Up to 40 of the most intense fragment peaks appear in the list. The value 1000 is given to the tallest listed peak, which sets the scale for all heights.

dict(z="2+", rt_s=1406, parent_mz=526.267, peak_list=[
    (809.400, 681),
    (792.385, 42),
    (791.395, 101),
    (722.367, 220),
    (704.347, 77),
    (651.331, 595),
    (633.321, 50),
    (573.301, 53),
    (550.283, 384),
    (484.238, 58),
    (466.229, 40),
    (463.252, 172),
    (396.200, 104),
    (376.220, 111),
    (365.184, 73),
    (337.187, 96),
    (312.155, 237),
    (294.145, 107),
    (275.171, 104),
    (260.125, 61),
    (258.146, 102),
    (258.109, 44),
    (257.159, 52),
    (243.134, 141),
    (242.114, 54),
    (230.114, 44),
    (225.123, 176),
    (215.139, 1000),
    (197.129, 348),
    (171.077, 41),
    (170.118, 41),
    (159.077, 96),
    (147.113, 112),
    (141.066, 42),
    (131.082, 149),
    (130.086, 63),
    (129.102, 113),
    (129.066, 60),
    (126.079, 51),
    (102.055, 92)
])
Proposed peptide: ELSATSSTQK (prob. 99%)
Chemical formula: C42H74N12O19
Monoisotopic mass: 1050.5193 Da
Explained intensity: 83%
Bonds covered: 8 of 9
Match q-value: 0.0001
Protein match: Titin (Ttn, A2ASS6)
Protein positions: 846-855
Protein's organism: Mus musculus
Observed mass: 1050.519 Da
Order not fixed by the main ion series: E1-L2
Peak labels:
215.139,a2
809.400,y8
651.331,y6
550.283,y5
312.155,b3-H2O
722.367,y7
225.123,b2-H2O
463.252,y4
131.082,int(SA-CO)
243.134,b2
129.102,y1-H2O
147.113,y1
376.220,y3
275.171,y2
396.200,y8-H2O^2+
258.146,y2-NH3
791.395,y8-H2O
159.077,int(SA)
102.055,a1
130.086,y1-NH3
260.125,int(SAT)
484.238,b5-H2O
242.114,int(SAT-H2O)
257.159,y2-H2O
633.321,y6-H2O
230.114,int(TQ)
141.066,int(SA-H2O)

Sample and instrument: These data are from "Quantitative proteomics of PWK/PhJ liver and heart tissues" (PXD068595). The sample derives from Mus musculus. Sample details: strain: PWK/PhJ; material: heart. The proteins were cleaved with trypsin. Precursors were fragmented using HCD; instrument: Orbitrap Exploris 480.